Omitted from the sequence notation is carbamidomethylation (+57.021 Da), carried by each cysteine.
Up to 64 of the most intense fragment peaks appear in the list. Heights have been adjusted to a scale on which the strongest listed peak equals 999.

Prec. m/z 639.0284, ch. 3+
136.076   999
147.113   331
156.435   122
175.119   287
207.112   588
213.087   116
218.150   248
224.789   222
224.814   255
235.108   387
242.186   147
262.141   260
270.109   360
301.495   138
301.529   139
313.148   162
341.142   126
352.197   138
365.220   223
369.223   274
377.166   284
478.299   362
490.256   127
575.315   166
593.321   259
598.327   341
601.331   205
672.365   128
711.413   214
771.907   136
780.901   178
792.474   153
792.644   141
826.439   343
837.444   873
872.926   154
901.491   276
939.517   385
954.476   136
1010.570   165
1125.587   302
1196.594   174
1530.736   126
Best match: IKIERPDAEAAKDIFAK
Assignment confidence: 0.99
Runners-up: none close
Mass error: +3.1 ppm
Matched intensity: 32%
Cleavages seen: 9 of 16
Protein match: AAA ATPase forming ring-shaped complexes (arc, A0ABY6I318)
Protein positions: 413-429
Residues whose order the peaks leave open: E4-A10, A11-K12
Peak assignments: y1 147.113, y2 218.150, b2 242.186, y3 365.220, y4 478.299, y5-H2O 575.315, y5 593.321, y16+++ 601.331, y14-H2O++ 771.907, y14++ 780.901, y7 792.474, y15++ 837.444, y16++ 901.491

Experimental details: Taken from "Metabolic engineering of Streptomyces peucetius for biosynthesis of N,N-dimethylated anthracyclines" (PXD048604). Organism of origin: Streptomyces peucetius subsp. caesius. The proteins had been digested by trypsin. Run on Q Exactive HF, fragmented with HCD.